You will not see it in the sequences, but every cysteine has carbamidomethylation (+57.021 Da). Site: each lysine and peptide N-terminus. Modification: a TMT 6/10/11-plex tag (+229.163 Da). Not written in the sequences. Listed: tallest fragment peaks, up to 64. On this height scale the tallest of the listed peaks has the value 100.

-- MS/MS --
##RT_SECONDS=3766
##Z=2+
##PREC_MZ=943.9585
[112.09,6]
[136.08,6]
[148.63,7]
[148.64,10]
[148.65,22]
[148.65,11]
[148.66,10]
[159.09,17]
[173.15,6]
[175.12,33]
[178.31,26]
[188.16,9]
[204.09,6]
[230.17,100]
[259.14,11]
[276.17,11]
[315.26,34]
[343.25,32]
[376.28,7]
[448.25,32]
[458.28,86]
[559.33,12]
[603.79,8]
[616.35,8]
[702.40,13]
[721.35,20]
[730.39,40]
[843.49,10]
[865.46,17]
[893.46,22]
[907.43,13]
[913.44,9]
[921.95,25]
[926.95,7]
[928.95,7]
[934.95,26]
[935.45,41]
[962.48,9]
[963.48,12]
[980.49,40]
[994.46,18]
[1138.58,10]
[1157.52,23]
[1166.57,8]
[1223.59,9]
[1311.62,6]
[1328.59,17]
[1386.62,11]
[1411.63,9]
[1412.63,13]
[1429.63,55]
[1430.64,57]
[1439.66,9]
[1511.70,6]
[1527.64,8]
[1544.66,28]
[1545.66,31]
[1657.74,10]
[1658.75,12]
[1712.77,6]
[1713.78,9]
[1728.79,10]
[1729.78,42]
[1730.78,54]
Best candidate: LDTGNYSWGSEATTR
Match confidence: 99%
PTMs: only the fixed ones
Monoisotopic mass: 1885.9009 Da
Cleavages seen: 12 of 14
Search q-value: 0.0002
Protein match: Small ribosomal subunit protein eS8z (RPS8A, Q93VG5)
Position in protein: 61-75
Species: Arabidopsis thaliana
Ions assigned: Imm-R-NH3 = 112.09, Imm-Y = 136.08, Imm-W = 159.09, y1 = 175.12, tag ion = 230.17, y2-NH3 = 259.14, y2 = 276.17, a1 = 315.26, b1 = 343.25, y4 = 448.25, b2 = 458.28, b3 = 559.33, b4 = 616.35, a5 = 702.40, y7 = 721.35, b5 = 730.39, a6 = 865.46, b6 = 893.46, y8 = 907.43, parent-H2O 2+ = 934.95, parent-NH3 2+ = 935.45, b7-H2O = 962.48, b7 = 980.49, y9 = 994.46, a8 = 1138.58, y10 = 1157.52, b8 = 1166.57, b9 = 1223.59, y12 = 1328.59, y13-H2O = 1411.63, y13-H2O iso1 = 1412.63, y13 = 1429.63, y13 iso1 = 1430.64, b11 = 1439.66, y14-NH3 = 1527.64, y14 = 1544.66, y14 iso1 = 1545.66

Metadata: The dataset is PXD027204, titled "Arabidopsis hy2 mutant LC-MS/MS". Organism: Arabidopsis thaliana. Sample conditions: strain: Col-4; material: seedlings; genotype: wild type; medium: half-strength Murashige and Skoog, 1% sucrose, agar; fraction: 5. Protein cleavage by trypsin. Spectra were recorded on Orbitrap Fusion Lumos using HCD fragmentation.